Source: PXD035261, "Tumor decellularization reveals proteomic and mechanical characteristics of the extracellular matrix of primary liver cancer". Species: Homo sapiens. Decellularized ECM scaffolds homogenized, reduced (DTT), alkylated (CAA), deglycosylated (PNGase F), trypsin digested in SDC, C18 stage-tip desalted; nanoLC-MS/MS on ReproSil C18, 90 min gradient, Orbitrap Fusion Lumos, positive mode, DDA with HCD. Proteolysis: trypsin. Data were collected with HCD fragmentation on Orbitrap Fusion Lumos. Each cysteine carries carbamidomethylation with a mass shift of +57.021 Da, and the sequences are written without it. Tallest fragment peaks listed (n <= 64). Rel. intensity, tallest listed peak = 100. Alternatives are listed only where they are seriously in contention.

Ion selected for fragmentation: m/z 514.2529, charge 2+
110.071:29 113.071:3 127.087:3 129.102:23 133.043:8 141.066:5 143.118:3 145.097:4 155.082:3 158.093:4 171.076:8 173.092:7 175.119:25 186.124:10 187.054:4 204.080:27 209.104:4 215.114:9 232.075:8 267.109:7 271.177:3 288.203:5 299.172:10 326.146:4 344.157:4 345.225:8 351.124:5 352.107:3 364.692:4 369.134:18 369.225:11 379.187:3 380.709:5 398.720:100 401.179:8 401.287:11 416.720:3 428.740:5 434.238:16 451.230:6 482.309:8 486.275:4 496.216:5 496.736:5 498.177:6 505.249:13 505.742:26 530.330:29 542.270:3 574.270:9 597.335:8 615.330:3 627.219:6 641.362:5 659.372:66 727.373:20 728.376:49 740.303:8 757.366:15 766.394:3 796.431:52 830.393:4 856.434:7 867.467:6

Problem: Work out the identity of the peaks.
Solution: 175.119 is y1 +R, 288.203 is y2 +L, 401.287 is y3 +L, 530.330 is y4 +E, 659.372 is y5 +E, 796.431 is y6 +H, 398.720 is y6 2+, 867.467 is y7 +A, 434.238 is y7 2+, 232.075 is b2 +CA, 369.134 is b3 +H, 498.177 is b4 +E, 627.219 is b5 +E, 740.303 is b6 +L, 158.093 is y1-NH3, 271.177 is y2-NH3, 641.362 is y5-H2O, 351.124 is b3-H2O, 133.043 is a1, 204.080 is a2, 505.249 is parent-H2O 2+, 505.742 is parent-NH3 2+, 209.104 is int AH, 267.109 is int HE, 110.071 is imm H

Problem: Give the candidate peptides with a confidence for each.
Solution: CAHEELLR, high

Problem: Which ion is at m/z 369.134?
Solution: At m/z 369.134: b3, corresponding to the first 3 residues (CAH), charge 1+.